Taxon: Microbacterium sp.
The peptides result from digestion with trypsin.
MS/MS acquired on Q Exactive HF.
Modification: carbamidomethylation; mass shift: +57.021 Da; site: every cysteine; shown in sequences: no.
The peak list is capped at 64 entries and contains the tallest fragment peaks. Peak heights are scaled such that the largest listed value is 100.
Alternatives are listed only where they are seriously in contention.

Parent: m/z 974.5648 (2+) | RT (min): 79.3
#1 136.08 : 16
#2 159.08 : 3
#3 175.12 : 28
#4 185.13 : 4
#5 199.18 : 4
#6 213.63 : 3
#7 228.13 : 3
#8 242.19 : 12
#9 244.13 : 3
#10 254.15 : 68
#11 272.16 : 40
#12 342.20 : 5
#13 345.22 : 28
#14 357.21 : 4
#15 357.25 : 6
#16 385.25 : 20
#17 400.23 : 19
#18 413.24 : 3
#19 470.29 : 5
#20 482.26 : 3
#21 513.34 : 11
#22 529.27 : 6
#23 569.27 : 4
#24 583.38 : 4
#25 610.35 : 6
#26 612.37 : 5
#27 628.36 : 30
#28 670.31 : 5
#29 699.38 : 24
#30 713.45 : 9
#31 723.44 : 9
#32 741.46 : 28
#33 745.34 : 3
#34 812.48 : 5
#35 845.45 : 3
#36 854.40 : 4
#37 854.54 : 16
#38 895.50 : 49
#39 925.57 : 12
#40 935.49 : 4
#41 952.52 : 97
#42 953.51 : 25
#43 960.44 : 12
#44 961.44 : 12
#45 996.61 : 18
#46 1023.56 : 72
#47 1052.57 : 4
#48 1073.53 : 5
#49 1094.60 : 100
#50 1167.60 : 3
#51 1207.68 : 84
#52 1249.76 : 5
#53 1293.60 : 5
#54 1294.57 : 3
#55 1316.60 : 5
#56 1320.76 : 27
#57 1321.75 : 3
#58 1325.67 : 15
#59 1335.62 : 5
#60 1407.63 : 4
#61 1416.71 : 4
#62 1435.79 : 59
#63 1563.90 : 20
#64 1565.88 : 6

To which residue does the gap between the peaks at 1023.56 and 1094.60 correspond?
The gap equals 71.04 and corresponds to alanine (A), which has a residue mass of 71.04.

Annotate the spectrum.
m/z 159.08: b2
m/z 175.12: y1
m/z 185.13: IA internal
m/z 242.19: LK internal
m/z 254.15: b3-H2O
m/z 272.16: b3
m/z 342.20: DII internal
m/z 345.22: y3
m/z 357.25: a4
m/z 385.25: b4
m/z 413.24: DIIA internal
m/z 470.29: LLKD internal
m/z 513.34: b5
m/z 610.35: b6-H2O
m/z 628.36: b6
m/z 699.38: y7
m/z 723.44: b7-H2O
m/z 854.54: b8
m/z 895.50: y9
m/z 925.57: b9
m/z 935.49: y10-NH3
m/z 952.52: y10
m/z 996.61: b10
m/z 1023.56: y11
m/z 1094.60: y12
m/z 1207.68: y13
m/z 1249.76: b13
m/z 1320.76: y14
m/z 1435.79: y15
m/z 1563.90: y16

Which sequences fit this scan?
GTLLKDIIAAGPVPAADAVR (99%)
Another precursor seems to contribute: LNPDHSVSVGDDVYVGTDVVLATGSYSR (3+), giving b2 228.13, y5 569.27, y6 670.31, y9 953.51, y11 1167.60, y13 1325.67, b13 1335.62